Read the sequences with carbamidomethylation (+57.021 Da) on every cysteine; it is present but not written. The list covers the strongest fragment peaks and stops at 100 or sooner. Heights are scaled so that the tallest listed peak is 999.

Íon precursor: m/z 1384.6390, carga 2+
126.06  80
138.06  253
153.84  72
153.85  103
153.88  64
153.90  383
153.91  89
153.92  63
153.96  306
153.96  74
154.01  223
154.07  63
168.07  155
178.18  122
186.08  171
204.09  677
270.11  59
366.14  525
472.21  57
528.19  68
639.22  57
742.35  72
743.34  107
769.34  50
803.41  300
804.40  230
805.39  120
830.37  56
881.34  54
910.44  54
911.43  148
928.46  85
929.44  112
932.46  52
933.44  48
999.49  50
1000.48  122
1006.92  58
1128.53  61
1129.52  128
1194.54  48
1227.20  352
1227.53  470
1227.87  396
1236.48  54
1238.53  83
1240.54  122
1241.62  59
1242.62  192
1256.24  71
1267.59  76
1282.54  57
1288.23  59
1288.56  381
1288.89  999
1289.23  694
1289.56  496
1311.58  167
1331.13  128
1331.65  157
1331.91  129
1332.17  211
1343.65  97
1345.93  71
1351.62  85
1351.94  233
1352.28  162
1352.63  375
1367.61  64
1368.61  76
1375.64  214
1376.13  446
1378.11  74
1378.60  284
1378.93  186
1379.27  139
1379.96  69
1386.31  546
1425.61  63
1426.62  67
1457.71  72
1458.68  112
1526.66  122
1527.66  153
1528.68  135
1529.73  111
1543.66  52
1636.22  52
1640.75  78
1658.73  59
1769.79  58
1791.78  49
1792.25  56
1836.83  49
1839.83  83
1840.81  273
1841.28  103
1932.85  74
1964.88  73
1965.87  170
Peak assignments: 804.40: y7 | 933.44: y8 +E | 1240.54: y10 +CF | 1311.58: y11 +A | 1425.61: y12 +N | 1526.66: y13 +T | 1839.83: y16 +AEI | 1267.59: y22^2+ | 743.34: b6 | 830.37: b7 +S | 929.44: b8 +V | 1000.48: b9 +A | 1129.52: b10 +E | 1242.62: b11 +I | 1343.65: b12 +T | 1457.71: b13 +N | 1964.88: b17 | 911.43: b8-H2O | 1352.63: precursor-CH4SO^2+ | 1375.64: precursor-H2O^2+ | 1376.13: precursor-NH3^2+ | 1426.62: y12 13C | 1527.66: y13 13C
Top hit: AYHEQ[Deamidated]LSVAEITNACFEPANQ[Deamidated]M[Oxidation]VK (weak, 55%); or AYHEQ[Deamidated]LSVAEITN[Deamidated]ACFEPANQM[Oxidation]VK (very weak, 25%); or AYHEQ[Deamidated]LSVAEITNACFEPAN[Deamidated]QM[Oxidation]VK (very weak, 15%)
The doubt is over which residue is modified.

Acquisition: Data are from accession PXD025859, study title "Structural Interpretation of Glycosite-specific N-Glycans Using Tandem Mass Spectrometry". Recorded for this sample: organism: Mus musculus; material: brain; treatment: sialidase. Proteolysis: trypsin. Mass spectrometer: Orbitrap Fusion Lumos. Fragmentation method: HCD.